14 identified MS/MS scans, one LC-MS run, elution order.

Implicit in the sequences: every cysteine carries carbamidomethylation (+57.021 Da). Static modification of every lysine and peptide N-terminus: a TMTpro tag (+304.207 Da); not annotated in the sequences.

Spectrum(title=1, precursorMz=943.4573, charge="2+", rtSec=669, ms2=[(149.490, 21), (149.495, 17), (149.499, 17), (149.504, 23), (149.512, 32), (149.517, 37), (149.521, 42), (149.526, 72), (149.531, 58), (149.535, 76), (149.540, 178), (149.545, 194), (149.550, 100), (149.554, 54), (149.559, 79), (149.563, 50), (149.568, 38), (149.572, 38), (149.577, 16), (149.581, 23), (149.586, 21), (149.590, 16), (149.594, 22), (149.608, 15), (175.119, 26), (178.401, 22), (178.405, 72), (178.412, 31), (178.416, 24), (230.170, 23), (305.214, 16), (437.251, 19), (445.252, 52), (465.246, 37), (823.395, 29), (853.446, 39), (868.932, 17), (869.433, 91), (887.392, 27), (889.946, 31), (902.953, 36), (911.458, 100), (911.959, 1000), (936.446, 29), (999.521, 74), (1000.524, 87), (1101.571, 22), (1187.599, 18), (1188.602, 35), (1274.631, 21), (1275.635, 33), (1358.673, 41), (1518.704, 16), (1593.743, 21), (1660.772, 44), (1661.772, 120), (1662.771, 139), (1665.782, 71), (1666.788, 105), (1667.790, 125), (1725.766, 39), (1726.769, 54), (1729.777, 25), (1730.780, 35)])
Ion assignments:
y1 175.119
cleaved tag 305.214
a1 437.251
y4 445.252
b1 465.246
b5-CH4SO 823.395
b5 887.392
p-CH4SO++ 911.458
y10 999.521
y10 iso1 1000.524
y12 1187.599
y13 1274.631
y13 iso1 1275.635
Best hit: CM[Oxidation]SSTPAGSIEAQAR - 90%
Monoisotopic mass: 1884.8994 Da
Cleavages seen: 6 of 14
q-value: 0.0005
Source protein: Inactive tyrosine-protein kinase 7 (PTK7, Q13308)
Measured neutral mass: 1884.900 Da

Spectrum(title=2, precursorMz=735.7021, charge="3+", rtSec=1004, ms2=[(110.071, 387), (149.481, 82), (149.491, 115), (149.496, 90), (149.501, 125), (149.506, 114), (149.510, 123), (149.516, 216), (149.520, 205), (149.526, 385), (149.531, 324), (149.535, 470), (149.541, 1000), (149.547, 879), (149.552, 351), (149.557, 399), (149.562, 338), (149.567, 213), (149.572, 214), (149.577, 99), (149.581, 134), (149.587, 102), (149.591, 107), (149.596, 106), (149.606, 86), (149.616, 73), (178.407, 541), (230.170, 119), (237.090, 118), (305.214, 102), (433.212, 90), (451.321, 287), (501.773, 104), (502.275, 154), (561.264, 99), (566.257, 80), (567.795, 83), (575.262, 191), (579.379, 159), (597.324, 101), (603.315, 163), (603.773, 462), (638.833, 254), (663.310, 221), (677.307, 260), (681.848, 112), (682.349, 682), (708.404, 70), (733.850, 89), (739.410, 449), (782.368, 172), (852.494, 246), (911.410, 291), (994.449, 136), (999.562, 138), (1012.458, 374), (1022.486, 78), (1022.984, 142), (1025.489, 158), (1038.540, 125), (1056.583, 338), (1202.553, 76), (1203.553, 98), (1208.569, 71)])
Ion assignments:
immonium H 110.071
cleaved tag 305.214
y1 451.321
b7-H2O++ 566.257
b7++ 575.262
y2 579.379
y7++ 597.324
b8++ 603.773
b9++ 677.307
b10++ 733.850
y3 739.410
b4 782.368
y4 852.494
b5 911.410
b6-H2O 994.449
y5 999.562
b6 1012.458
y6 1056.583
Best hit: SCTEETHGFICQK - 99%
Monoisotopic mass: 2204.0851 Da
Cleavages seen: 9 of 12
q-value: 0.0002
Source protein: C-type mannose receptor 2 (MRC2, Q9UBG0)
Measured neutral mass: 2204.084 Da

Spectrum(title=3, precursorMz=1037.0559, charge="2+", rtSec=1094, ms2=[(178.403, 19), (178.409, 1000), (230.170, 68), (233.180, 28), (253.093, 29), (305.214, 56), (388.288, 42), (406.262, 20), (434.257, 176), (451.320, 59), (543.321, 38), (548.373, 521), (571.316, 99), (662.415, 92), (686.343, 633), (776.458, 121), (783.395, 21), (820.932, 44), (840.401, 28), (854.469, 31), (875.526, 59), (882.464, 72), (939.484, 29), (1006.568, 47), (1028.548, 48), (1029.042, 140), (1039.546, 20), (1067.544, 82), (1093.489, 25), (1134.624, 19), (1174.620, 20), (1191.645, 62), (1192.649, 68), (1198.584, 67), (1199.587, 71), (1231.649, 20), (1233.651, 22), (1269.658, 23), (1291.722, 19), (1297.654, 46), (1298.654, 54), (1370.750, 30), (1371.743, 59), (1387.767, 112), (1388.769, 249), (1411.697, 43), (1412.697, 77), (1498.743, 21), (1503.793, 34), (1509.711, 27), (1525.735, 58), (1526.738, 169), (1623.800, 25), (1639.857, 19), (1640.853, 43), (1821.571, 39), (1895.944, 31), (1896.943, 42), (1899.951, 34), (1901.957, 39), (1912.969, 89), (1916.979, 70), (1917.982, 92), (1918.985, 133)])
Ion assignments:
internal-HD 253.093
cleaved tag 305.214
a1 406.262
b1 434.257
y1 451.320
a2 543.321
y2 548.373
b2 571.316
y3 662.415
b3 686.343
y4 776.458
b4 783.395
a5 854.469
y5 875.526
b5 882.464
b6 939.484
y6 1006.568
p-NH3++ 1028.548
a7 1039.546
b7 1067.544
y7 1134.624
y8-NH3 1174.620
y8 1191.645
y8 iso1 1192.649
b8 1198.584
b8 iso1 1199.587
a9 1269.658
b9 1297.654
b9 iso1 1298.654
y10-NH3 1370.750
y10 1387.767
b10 1411.697
b11 1525.735
y12 1639.857
Best hit: EHDPVGQMVNNPK - 99%
Monoisotopic mass: 2072.0970 Da
Cleavages seen: 12 of 12
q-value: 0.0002
Source protein: Exportin-2 (CSE1L, P55060)
Measured neutral mass: 2072.097 Da

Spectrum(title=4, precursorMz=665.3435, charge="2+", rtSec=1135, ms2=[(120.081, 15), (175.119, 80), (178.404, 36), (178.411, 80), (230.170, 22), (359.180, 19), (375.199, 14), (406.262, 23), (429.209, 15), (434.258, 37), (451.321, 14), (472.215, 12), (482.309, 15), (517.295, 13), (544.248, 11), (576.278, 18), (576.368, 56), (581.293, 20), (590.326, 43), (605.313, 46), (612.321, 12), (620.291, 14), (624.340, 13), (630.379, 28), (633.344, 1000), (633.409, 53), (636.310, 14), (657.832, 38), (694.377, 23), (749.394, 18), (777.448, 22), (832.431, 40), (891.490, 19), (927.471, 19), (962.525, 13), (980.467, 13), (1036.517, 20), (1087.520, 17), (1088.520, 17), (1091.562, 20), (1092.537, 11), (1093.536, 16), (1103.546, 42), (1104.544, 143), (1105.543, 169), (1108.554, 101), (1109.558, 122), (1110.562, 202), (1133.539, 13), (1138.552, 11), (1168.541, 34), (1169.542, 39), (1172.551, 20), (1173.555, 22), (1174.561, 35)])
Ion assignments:
immonium F 120.081
y1 175.119
y3 375.199
a1 406.262
b1 434.258
y4-NH3 472.215
b2-CH4SO 517.295
b2 581.293
b3-CH4SO 630.379
p-CH4SO++ 633.344
y5 636.310
b3 694.377
y6 749.394
b4-CH4SO 777.448
y7-CH4SO 832.431
b5-CH4SO 891.490
b6-CH4SO 962.525
b7-CH4SO 1091.562
b7-NH3 1138.552
Best hit: EM[Oxidation]IFNAER - 90%
Monoisotopic mass: 1328.6719 Da
Cleavages seen: 5 of 7
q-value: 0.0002
Source protein: Amyloid beta precursor like protein 2 (APLP2, Q06481)
Measured neutral mass: 1328.672 Da

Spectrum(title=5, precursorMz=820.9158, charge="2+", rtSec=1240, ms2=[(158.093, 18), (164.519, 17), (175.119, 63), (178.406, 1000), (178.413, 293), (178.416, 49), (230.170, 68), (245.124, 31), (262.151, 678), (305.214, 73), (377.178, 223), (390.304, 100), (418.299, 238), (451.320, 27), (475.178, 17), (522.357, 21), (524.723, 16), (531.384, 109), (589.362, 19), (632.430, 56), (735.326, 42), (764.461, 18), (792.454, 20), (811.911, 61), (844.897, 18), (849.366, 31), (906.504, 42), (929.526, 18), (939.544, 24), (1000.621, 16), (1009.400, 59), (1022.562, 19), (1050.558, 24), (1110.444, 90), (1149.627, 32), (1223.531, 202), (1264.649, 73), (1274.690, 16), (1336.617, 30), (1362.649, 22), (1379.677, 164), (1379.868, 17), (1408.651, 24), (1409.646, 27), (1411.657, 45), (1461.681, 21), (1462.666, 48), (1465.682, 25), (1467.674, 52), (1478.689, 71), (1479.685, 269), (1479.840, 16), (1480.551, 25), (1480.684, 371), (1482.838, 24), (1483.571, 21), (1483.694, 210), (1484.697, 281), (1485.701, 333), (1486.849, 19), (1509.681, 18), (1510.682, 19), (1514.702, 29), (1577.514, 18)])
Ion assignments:
y1-NH3 158.093
y1 175.119
y2-NH3 245.124
y2 262.151
cleaved tag 305.214
y3 377.178
a1 390.304
b1 418.299
y4-NH3 475.178
b2 531.384
b3 632.430
y7 735.326
a4 764.461
b4 792.454
p-H2O++ 811.911
y8 849.366
b5 906.504
y9 1009.400
a7 1022.562
b7 1050.558
y10 1110.444
b8 1149.627
y11 1223.531
b9 1264.649
b10-NH3 1362.649
b10 1379.677
Best hit: ILTCNGSVDDSR - 99%
Monoisotopic mass: 1639.8160 Da
Cleavages seen: 10 of 11
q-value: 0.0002
Source protein: Muskelin (MKLN1, Q9UL63)
Measured neutral mass: 1639.817 Da

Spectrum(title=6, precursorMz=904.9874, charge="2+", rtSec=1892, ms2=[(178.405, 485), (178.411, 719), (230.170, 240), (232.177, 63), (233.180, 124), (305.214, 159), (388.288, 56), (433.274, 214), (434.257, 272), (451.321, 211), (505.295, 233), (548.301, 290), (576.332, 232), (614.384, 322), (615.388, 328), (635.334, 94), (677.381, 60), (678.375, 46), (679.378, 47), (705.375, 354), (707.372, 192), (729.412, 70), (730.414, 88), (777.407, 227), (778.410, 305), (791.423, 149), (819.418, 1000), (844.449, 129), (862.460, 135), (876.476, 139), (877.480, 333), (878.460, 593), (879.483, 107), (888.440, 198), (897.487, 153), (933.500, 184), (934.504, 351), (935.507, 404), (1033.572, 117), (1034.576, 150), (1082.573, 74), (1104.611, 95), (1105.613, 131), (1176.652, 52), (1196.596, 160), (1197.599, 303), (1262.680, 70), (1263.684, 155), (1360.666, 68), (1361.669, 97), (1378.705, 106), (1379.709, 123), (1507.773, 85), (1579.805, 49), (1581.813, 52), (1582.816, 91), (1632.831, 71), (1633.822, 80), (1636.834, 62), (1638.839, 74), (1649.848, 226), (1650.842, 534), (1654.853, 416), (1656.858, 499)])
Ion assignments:
cleaved tag 305.214
b1 433.274
y1 451.321
b2 548.301
y2 614.384
b3 635.334
y3 729.412
b5 777.407
b6 876.476
b7 933.500
Best hit: QDSAAVGFDYK - 90%
Monoisotopic mass: 1807.9602 Da
Cleavages seen: 9 of 10
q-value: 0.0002
Source protein: Src substrate cortactin (CTTN, Q14247)
Measured neutral mass: 1807.960 Da

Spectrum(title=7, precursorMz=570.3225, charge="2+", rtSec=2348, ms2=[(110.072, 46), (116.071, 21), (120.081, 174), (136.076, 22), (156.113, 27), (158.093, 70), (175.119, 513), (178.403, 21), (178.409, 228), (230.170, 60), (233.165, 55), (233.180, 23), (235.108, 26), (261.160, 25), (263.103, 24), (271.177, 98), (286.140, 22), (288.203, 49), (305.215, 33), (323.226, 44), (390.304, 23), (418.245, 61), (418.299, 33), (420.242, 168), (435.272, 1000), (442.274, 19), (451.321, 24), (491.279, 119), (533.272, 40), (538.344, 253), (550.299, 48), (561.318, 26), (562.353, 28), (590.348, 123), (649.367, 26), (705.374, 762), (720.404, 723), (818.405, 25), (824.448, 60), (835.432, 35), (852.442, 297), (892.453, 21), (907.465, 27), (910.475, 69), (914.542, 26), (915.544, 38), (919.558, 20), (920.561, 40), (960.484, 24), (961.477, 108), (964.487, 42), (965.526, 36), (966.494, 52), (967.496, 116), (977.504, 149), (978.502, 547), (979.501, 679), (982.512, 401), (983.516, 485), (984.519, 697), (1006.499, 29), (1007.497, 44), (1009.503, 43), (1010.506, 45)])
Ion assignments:
immonium F 120.081
y1-NH3 158.093
y1 175.119
internal-FL-CO 233.165
internal-DF-CO 235.108
internal-FL 261.160
internal-DF 263.103
y2-NH3 271.177
internal-AVD 286.140
y2 288.203
cleaved tag 305.215
y3-NH3 418.245
b1 420.242
y3 435.272
b2 491.279
y4-NH3 533.272
y4 550.299
p-H2O++ 561.318
a3 562.353
b3 590.348
y5 649.367
b4 705.374
y6 720.404
a5 824.448
b5 852.442
b6 965.526
Best hit: DAVDFLR - 99%
Monoisotopic mass: 1138.6307 Da
Cleavages seen: 6 of 6
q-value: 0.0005
Source protein: Epidermal growth factor receptor kinase substrate 8-like protein 2 (EPS8L2, Q9H6S3)
Measured neutral mass: 1138.630 Da

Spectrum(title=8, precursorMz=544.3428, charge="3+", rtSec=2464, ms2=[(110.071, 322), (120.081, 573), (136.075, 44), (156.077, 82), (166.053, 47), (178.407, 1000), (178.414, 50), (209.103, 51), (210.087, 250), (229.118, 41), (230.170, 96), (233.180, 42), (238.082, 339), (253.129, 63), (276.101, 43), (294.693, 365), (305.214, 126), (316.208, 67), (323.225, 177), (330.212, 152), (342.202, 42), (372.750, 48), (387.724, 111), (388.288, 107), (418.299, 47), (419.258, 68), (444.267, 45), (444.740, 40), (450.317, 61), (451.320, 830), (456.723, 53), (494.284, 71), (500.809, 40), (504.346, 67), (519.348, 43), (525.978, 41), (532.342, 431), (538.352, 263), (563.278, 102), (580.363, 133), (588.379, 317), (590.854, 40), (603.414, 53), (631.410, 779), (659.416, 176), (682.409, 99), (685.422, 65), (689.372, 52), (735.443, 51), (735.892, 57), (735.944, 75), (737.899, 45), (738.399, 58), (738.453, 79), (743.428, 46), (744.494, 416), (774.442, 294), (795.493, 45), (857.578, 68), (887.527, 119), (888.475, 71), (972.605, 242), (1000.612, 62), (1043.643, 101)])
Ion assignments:
immonium H 110.071
internal-AH 209.103
internal-ID 229.118
y2++ 294.693
cleaved tag 305.214
y3++ 330.212
internal-LID 342.202
y4++ 387.724
b2 419.258
y5++ 444.267
y1 451.320
y6++ 500.809
a3 504.346
b3 532.342
y2 588.379
b9++ 590.854
a4 603.414
b4 631.410
y3 659.416
b5 744.494
y4 774.442
b6 857.578
y5 887.527
b7 972.605
y6 1000.612
b8 1043.643
Best hit: GGIVLIDAHK - 99%
Monoisotopic mass: 1630.0063 Da
Cleavages seen: 8 of 9
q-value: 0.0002
Source protein: Probable E3 ubiquitin-protein ligase HERC1 (HERC1, Q15751)
Measured neutral mass: 1630.007 Da

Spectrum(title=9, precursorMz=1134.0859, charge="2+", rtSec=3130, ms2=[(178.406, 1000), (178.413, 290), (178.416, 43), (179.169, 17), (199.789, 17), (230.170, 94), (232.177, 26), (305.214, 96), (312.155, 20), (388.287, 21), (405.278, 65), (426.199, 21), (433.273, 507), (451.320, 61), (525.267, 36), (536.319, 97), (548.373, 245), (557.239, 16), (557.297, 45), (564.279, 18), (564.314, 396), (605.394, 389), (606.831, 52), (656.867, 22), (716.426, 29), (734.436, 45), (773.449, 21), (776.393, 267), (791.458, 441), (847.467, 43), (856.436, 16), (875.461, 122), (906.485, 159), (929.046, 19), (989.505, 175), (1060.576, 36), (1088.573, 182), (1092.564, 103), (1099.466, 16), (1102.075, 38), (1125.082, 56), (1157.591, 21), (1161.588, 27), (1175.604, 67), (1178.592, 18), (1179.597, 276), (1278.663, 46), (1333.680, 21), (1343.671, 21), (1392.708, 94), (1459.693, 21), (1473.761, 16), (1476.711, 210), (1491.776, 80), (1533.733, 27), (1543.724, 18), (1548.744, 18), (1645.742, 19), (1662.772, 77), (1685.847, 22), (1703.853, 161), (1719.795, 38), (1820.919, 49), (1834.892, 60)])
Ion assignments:
cleaved tag 305.214
internal-PDV 312.155
a1 405.278
internal-PDVN 426.199
b1 433.273
y1 451.320
internal-PDVNV 525.267
a2 536.319
y2 548.373
b2 564.314
y3 605.394
y4-H2O 716.426
y4 734.436
y5-H2O 773.449
b4 776.393
y5 791.458
a5 847.467
b5 875.461
y6 906.485
b6 989.505
a7 1060.576
b7 1088.573
y7 1092.564
p-H2O++ 1125.082
b8-H2O 1157.591
y8-H2O 1161.588
b8 1175.604
y8 1179.597
y9 1278.663
b9-H2O 1343.671
y10 1392.708
b10-NH3 1459.693
y11-H2O 1473.761
b10 1476.711
y11 1491.776
b11 1533.733
b12-NH3 1645.742
b12 1662.772
y13-H2O 1685.847
y13 1703.853
b13 1719.795
y14 1834.892
Best hit: QMPDVNVSWDGEGPK - 99%
Monoisotopic mass: 2266.1549 Da
Cleavages seen: 13 of 14
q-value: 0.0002
Source protein: Pyruvate dehydrogenase protein X component, mitochondrial (PDHX, O00330)
Measured neutral mass: 2266.157 Da

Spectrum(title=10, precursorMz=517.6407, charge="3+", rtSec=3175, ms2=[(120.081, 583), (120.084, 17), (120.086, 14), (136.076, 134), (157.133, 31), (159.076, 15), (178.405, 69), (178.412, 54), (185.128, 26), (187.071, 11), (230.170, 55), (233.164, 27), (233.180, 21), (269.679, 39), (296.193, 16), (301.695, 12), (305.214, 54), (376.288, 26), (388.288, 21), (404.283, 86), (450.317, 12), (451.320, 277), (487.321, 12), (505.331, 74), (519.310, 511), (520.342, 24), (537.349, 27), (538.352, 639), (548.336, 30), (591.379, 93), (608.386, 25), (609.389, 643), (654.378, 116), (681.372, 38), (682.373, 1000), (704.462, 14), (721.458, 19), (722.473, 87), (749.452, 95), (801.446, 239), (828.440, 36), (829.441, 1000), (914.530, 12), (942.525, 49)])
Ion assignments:
immonium F 120.081
immonium Y 136.076
internal-IA-CO 157.133
internal-AS 159.076
internal-IA 185.128
y2++ 269.679
y3-H2O++ 296.193
cleaved tag 305.214
a1 376.288
b1 404.283
y1 451.320
b2 519.310
y2-H2O 520.342
y2 538.352
y3-H2O 591.379
y3 609.389
a3 654.378
b3 682.373
y4-H2O 704.462
y4 722.473
a4 801.446
b4 829.441
a5 914.530
b5 942.525
Best hit: VDYFIASK - 99%
Monoisotopic mass: 1549.9001 Da
Cleavages seen: 7 of 7
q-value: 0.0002
Source protein: Translocation protein SEC62 (SEC62, Q99442)
Measured neutral mass: 1549.900 Da

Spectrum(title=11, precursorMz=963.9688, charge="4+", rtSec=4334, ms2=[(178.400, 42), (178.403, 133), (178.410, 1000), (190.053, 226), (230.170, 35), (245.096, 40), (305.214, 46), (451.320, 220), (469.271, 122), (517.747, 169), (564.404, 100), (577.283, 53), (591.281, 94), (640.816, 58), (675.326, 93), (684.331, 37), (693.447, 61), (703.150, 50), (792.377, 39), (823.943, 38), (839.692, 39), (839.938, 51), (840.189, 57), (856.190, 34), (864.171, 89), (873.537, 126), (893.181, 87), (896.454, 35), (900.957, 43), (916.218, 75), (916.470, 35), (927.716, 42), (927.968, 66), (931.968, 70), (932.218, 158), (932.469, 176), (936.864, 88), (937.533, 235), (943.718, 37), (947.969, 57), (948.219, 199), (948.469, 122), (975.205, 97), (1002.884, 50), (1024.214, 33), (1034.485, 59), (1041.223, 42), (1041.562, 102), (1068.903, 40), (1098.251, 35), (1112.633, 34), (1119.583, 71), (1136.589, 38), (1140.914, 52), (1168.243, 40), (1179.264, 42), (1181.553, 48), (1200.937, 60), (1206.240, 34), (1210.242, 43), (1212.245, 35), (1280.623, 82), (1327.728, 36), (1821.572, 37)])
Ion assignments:
cleaved tag 305.214
y1 451.320
y5++ 469.271
b7++ 517.747
y2 564.404
b8++ 591.281
b9++ 640.816
b10-H2O++ 675.326
b10++ 684.331
y3 693.447
b12-H2O++ 792.377
y5-CH4SO 873.537
y5 937.533
p-CH4SO++++ 947.969
p-CH4SO++++ iso1 948.219
p-CH4SO++++ iso2 948.469
b7 1034.485
b8 1181.553
b9 1280.623
Best hit: HGFESGDFVSFSEVQGM[Oxidation]VELNGNQPM[Oxidation]EIK - 90%
Monoisotopic mass: 3851.8632 Da
Cleavages seen: 8 of 28
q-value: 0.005
Source protein: Ubiquitin-like modifier-activating enzyme 1 (UBA1, P22314)
Measured neutral mass: 3851.846 Da

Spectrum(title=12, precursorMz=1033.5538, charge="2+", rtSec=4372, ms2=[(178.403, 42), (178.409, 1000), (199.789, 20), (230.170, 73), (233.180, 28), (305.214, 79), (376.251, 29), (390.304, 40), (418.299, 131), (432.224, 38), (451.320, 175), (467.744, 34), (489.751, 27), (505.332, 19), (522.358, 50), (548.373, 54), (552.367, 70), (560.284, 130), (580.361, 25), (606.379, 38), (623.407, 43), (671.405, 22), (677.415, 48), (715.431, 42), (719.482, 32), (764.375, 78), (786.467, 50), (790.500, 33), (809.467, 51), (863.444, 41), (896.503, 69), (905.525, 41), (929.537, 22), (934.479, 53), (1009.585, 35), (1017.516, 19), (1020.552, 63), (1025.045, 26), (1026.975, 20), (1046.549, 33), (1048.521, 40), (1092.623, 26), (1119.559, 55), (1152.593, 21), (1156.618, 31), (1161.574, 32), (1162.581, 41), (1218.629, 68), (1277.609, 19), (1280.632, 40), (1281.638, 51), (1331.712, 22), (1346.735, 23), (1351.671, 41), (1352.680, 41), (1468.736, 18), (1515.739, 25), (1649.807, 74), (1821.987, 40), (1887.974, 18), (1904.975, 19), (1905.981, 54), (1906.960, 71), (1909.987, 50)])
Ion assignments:
cleaved tag 305.214
a1 390.304
b1 418.299
y1 451.320
b2 505.332
y2 552.367
b3 606.379
b4 677.415
y3 715.431
y4 786.467
b5 790.500
b6 905.525
b7 1020.552
p-NH3++ 1025.045
y6 1046.549
y7 1161.574
y7 iso1 1162.581
b9 1280.632
b9 iso1 1281.638
b10 1351.671
b10 iso1 1352.680
Best hit: ISTAIDDMEAYTK - 99%
Monoisotopic mass: 2065.0899 Da
Cleavages seen: 11 of 12
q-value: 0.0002
Source protein: Deoxynucleoside triphosphate triphosphohydrolase SAMHD1 (SAMHD1, Q9Y3Z3)
Measured neutral mass: 2065.093 Da

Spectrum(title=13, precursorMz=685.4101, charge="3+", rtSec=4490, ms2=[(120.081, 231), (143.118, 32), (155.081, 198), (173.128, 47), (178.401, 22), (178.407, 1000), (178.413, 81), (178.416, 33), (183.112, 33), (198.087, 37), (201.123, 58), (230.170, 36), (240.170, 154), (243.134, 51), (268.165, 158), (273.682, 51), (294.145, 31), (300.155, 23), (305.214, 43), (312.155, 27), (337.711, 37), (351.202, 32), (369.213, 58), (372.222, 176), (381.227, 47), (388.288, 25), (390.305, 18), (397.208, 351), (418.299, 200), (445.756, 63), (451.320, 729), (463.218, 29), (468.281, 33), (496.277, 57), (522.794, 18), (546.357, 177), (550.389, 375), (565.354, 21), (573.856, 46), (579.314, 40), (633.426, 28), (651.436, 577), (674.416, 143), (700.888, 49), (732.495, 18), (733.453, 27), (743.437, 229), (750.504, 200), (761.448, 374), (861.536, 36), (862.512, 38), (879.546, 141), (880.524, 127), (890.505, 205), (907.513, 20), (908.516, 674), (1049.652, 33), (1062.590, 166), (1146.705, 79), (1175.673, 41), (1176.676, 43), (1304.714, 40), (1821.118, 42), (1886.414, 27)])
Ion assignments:
immonium F 120.081
internal-PG 155.081
internal-VT-CO 173.128
internal-VT-H2O 183.112
internal-VT 201.123
internal-IE 243.134
internal-PGI 268.165
internal-GIE 300.155
cleaved tag 305.214
a1 390.305
internal-PGIE 397.208
b1 418.299
y1 451.320
internal-PGIEV 496.277
b2 546.357
y2 550.389
y8++ 573.856
y3-H2O 633.426
y3 651.436
b3 674.416
y4-H2O 732.495
a4 733.453
b4-H2O 743.437
y4 750.504
b4 761.448
y5-H2O 861.536
y5 879.546
a5 880.524
b5-H2O 890.505
b5 908.516
y7 1049.652
b7 1062.590
y8 1146.705
b8 1175.673
b8 iso1 1176.676
b9 1304.714
Best hit: LQQSFPGIEVTVK - 99%
Monoisotopic mass: 2053.2069 Da
Cleavages seen: 12 of 12
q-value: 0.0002
Source protein: Ribonuclease H2 subunit A (RNASEH2A, O75792)
Measured neutral mass: 2053.208 Da

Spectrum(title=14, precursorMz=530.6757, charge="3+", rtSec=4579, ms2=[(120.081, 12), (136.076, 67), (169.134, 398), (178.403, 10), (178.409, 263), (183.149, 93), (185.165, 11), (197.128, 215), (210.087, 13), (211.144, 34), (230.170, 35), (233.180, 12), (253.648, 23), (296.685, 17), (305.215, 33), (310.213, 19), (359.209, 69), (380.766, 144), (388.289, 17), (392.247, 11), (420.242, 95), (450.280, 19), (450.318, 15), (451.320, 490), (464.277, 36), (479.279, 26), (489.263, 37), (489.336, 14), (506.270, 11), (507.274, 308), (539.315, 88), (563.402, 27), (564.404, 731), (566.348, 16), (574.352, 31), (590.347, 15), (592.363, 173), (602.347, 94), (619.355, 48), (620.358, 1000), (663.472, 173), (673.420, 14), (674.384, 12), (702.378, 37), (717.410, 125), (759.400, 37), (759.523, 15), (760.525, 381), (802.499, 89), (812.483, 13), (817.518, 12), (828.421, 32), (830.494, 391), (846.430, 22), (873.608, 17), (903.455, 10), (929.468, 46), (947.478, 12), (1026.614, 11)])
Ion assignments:
internal-PV-CO 169.134
internal-IP-CO 183.149
internal-PV 197.128
internal-IP 211.144
cleaved tag 305.215
internal-LPV 310.213
y4++ 380.766
a1 392.247
b1 420.242
y1 451.320
a2 479.279
b2-H2O 489.263
b2 507.274
y2 564.404
a3 592.363
b3-H2O 602.347
b3 620.358
y3 663.472
b4 717.410
y4 760.525
a5 802.499
b5-H2O 812.483
b5 830.494
y5 873.608
b7 1026.614
Best hit: DSIPLPVIK - 99%
Monoisotopic mass: 1589.0049 Da
Cleavages seen: 8 of 8
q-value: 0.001
Source protein: Ral GTPase-activating protein subunit beta (RALGAPB, Q86X10)
Measured neutral mass: 1589.005 Da

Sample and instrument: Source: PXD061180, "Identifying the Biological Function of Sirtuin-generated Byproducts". Species: Homo sapiens. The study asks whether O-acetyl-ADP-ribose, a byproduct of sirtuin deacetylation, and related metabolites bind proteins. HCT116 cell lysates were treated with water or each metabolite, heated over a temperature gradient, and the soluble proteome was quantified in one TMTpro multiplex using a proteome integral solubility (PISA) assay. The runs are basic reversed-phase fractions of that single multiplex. Recorded for this sample: strain: HCT116; material: cell lysate; extract: soluble fraction after 48-58 °C heat gradient; multiplexed treatments: water control, O-acetyl-ADP-ribose, ADP-ribose, nicotinamide, NAD, AMP (1 mM each). The sample was digested using trypsin. Spectra were acquired by HCD fragmentation; the instrument was Orbitrap Fusion Lumos.